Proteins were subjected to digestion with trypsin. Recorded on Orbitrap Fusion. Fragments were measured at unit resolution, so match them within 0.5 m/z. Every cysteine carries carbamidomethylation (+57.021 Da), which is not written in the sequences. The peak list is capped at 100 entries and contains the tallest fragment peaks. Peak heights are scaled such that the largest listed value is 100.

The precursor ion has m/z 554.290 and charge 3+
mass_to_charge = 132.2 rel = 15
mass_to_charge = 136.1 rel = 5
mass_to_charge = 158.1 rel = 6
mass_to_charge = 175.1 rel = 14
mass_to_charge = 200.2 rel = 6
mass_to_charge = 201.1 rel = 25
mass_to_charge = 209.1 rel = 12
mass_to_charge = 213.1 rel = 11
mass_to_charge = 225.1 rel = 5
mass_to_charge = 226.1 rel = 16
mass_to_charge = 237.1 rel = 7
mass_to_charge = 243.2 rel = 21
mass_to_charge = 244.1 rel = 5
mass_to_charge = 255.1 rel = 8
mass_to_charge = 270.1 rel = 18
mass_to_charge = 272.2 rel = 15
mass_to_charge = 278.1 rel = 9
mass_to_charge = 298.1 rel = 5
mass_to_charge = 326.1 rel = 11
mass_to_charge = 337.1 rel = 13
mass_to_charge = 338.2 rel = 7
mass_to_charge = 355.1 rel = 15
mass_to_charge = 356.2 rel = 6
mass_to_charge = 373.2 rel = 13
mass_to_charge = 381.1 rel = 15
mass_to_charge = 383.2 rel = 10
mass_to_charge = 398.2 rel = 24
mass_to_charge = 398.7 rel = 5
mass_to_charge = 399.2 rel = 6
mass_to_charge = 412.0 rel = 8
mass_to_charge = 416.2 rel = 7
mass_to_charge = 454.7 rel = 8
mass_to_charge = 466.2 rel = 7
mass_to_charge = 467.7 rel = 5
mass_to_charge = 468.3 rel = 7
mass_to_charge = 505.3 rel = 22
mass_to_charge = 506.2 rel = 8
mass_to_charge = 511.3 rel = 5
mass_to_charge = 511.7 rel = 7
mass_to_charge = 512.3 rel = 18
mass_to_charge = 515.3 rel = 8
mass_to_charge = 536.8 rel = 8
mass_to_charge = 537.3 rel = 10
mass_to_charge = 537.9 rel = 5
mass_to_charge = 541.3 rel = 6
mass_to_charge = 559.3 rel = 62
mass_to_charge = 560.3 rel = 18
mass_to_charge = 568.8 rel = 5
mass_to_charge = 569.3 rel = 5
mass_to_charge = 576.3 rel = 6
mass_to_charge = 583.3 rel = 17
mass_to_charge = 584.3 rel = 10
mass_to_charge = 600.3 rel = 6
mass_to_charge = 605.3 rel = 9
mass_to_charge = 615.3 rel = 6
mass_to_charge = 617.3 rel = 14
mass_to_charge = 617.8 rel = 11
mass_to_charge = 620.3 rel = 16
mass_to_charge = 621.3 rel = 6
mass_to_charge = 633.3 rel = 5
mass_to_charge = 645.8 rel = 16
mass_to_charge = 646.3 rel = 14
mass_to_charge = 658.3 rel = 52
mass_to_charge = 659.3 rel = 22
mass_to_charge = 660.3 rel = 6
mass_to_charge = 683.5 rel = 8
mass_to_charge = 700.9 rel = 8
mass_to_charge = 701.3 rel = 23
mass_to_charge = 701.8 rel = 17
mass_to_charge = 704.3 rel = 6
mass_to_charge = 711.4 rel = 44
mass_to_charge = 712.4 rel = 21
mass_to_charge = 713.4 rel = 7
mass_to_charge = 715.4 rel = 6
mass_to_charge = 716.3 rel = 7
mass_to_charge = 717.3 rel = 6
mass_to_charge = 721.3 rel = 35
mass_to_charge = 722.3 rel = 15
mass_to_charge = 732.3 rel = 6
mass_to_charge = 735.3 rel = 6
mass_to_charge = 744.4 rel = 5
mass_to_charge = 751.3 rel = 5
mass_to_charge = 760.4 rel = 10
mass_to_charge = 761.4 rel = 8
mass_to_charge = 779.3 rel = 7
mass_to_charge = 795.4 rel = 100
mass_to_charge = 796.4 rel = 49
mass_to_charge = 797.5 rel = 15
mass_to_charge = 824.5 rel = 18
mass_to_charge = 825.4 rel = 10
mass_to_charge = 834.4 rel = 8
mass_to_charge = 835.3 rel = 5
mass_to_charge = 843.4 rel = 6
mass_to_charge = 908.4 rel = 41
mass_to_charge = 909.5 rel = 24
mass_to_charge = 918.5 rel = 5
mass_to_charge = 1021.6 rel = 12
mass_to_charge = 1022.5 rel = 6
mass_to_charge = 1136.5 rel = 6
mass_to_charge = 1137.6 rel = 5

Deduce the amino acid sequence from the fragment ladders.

A neutral mass of 1659.848 Da follows from the precursor at m/z 554.290 with charge 3+.

For the y series, read from the C-terminus and start from water plus a proton (19.018):
y1 175.1: +156.1 = R
y2 272.2: +97.1 = P
y3 373.2: +101.0 = T
y4 559.3: +186.1 = W
y5 658.3: +99.0 = V
y6 795.4: +137.1 = H
y7 908.4: +113.0 = L/I
y8 1021.6: +113.2 = L/I
y9 1136.5: +114.9 = D
MH+ - last y ion: 524.4 = residues left unassigned

From these steps alone: [524.4 Da]DLLHVWTPR. L is written for L/I.

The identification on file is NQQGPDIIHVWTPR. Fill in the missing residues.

- NQQGP: calculated 524.234, observed 524.4
Its calculated mass is 1659.848 Da, and the precursor gives 1659.848.

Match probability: 99%
Interpreted peaks: 175.1 [y_1+ +R], 272.2 [y_2+ +P], 373.2 [y_3+ +T], 559.3 [y_4+ +W], 658.3 [y_5+ +V], 795.4 [y_6+ +H], 398.2 [y_6++], 908.4 [y_7+ +I], 454.7 [y_7++], 1021.6 [y_8+ +I], 511.3 [y_8++], 1136.5 [y_9+ +D], 568.8 [y_9++], 617.3 [y_10++ +P], 412.0 [y_10+++], 645.8 [y_11++ +G], 243.2 [b_2+ +NQ], 158.1 [y_1-NH3+], 255.1 [y_2-NH3+], 355.1 [y_3-H2O+], 541.3 [y_4-H2O+], 700.9 [y_12-H2O++], 225.1 [b_2-H2O+], 226.1 [b_2-NH3+], 560.3 [y_4+ 13C], 659.3 [y_5+ 13C], 796.4 [y_6+ 13C], 909.5 [y_7+ 13C], 1022.5 [y_8+ 13C], 1137.6 [y_9+ 13C]